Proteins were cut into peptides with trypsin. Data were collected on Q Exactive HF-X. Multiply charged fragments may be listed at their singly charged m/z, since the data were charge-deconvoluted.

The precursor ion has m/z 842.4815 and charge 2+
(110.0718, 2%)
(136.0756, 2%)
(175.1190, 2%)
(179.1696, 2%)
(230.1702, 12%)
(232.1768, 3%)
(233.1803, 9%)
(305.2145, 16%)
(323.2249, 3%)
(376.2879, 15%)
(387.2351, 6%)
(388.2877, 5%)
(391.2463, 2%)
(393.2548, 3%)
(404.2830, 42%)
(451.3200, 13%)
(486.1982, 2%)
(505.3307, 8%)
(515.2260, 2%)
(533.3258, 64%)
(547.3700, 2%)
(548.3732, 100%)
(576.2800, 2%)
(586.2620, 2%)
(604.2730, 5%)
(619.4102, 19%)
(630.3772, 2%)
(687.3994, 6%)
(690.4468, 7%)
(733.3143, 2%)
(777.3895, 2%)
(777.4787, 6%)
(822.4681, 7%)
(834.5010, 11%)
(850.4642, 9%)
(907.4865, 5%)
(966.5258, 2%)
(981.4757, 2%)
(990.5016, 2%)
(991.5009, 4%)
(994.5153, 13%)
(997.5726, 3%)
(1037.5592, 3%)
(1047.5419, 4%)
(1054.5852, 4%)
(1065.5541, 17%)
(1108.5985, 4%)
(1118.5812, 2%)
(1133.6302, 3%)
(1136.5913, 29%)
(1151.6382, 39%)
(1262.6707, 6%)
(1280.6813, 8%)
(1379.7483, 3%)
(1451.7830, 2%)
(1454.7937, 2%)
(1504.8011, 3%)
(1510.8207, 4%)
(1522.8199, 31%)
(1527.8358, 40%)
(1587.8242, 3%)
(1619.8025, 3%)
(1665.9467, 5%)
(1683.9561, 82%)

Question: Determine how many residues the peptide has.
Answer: Residue count: 11.

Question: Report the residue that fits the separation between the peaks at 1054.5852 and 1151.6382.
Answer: With a residue mass of 97.0528, proline (P) matches the gap of 97.0530.

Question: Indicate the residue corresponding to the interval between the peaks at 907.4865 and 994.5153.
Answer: Gap: 87.0288 | Match: serine (S) | Residue mass: 87.0320

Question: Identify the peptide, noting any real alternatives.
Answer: [TMTpro]-VEPGYGSAAPK[TMTpro] - 0.99

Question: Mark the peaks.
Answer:
y1	451.3200
y2	548.3732
y3	619.4102
y4	690.4468
y5	777.4787
y6	834.5010
y7	997.5726
y8	1054.5852
y9	1151.6382
y10	1280.6813
b1	404.2830
b2	533.3258
b3	630.3772
b4	687.3994
b5	850.4642
b6	907.4865
b7	994.5153
b8	1065.5541
b9	1136.5913
y8-NH3	1037.5592
y9-H2O	1133.6302
y10-H2O	1262.6707
b8-H2O	1047.5419
b9-H2O	1118.5812
a1	376.2879
a2	505.3307
a5	822.4681
a7	966.5258
a9	1108.5985
precursor	1683.9561
Imm-Y	136.0756
tag ion	305.2145